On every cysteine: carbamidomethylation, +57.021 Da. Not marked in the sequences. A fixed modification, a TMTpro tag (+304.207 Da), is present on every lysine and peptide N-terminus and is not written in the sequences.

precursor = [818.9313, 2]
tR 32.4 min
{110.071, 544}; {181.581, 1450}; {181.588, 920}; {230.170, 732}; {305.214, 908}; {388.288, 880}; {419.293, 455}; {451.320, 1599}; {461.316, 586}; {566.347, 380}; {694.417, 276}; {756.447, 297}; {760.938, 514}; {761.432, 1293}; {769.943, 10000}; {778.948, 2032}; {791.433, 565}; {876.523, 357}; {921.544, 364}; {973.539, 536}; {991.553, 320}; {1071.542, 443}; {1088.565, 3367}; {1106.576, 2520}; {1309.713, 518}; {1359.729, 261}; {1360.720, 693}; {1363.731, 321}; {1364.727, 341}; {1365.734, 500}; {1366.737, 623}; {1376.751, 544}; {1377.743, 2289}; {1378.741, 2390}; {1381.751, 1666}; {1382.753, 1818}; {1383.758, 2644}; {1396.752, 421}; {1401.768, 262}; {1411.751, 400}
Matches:
#1 RESNLS[Phospho]DK	98%
Chemical formula: C53[13C]14H116N15[15N]4O25P
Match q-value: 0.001
Protein: Uncharacterized protein (PF3D7_1356100, Q8IDE1)
Residues: 230-237
Stretches of unproven order: E2-N4, L5-S6
Labelled peaks: 451.320 (y1) | 566.347 (y2) | 461.316 (b1) | 791.433 (b4) | 973.539 (b6-H3PO4) | 1088.565 (b7-H3PO4) | 769.943 (p-H3PO4^2+) | 305.214 (intact tag)

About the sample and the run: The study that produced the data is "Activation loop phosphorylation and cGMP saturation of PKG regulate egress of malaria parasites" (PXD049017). The sample is from Plasmodium falciparum 3D7. Protease for the digest: trypsin. The instrument was Orbitrap Eclipse, and the fragmentation method was HCD.